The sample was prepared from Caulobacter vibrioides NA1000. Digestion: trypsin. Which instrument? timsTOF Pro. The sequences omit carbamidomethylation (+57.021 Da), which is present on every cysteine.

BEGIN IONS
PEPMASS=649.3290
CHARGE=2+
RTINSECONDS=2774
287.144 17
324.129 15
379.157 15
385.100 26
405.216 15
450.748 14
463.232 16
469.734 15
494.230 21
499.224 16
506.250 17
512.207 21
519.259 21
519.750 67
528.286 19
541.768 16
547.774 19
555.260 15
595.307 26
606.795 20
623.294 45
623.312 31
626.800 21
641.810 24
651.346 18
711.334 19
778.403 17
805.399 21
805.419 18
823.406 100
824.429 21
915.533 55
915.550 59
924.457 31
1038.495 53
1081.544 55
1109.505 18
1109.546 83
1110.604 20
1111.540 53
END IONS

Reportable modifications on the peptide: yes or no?
No modification to report.

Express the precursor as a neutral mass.
Using (m/z − 1.00728) × 2, the mass is 1296.643 Da.

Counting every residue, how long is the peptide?
Residue count: 13.

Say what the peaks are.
{"324.129": "b3 +AHD", "623.294": "b5 +WL", "823.406": "b7 +SL", "924.457": "b8 +T", "1038.495": "b10 +GG", "519.750": "b10 2+", "1109.546": "b11 +A", "805.399": "b7-H2O", "1081.544": "a11"}

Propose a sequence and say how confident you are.
AHDWLSLTGGAIG (0.99)

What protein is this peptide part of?
Acetolactate synthase (CCNA_00397, A0A0H3C5S6), residues 374 to 386.

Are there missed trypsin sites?
No site was missed.

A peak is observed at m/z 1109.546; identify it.
m/z 1109.546 is due to b11, that is, the first 11 residues (AHDWLSLTGGA), charge 1+.